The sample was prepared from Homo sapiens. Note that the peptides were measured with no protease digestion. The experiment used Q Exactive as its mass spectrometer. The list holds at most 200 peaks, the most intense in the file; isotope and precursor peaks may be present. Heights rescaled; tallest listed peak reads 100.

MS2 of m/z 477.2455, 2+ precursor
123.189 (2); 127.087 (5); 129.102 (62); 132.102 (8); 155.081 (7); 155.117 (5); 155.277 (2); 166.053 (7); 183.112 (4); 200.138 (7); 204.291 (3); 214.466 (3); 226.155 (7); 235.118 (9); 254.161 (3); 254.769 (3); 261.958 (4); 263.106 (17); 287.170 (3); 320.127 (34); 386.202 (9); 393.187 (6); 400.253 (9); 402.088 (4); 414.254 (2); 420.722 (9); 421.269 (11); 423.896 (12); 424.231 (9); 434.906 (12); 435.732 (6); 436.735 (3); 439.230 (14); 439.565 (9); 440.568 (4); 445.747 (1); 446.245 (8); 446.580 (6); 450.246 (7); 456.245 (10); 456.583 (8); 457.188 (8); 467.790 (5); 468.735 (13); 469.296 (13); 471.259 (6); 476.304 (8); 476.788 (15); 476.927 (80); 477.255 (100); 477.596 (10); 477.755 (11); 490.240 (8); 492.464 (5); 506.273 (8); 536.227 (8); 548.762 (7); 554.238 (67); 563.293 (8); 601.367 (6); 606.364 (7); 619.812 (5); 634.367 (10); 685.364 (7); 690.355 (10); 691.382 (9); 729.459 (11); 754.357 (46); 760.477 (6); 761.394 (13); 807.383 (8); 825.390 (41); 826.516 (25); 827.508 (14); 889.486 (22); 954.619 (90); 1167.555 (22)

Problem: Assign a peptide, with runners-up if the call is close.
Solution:
#1 KASLPHGPM(ox) - confident

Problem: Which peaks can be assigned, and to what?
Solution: 166.053 y1, 263.106 y2, 320.127 y3, 457.188 y4, 554.238 y5, 754.357 y7, 825.390 y8, 200.138 b2, 287.170 b3, 400.253 b4, 634.367 b6, 691.382 b7, 393.187 y4-CH4SO, 490.240 y5-CH4SO, 690.355 y7-CH4SO, 761.394 y8-CH4SO, 807.383 y8-H2O, 183.112 b2-NH3, 468.735 prec-NH3^2+

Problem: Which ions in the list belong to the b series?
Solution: b2, b3, b4, b6 and b7.

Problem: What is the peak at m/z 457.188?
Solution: That peak, m/z 457.188, is y4: the last 4 residues (HGPM), charge 1+.

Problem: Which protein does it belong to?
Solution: Hyccin (HYCC1, Q9BYI3), residues 283 to 291.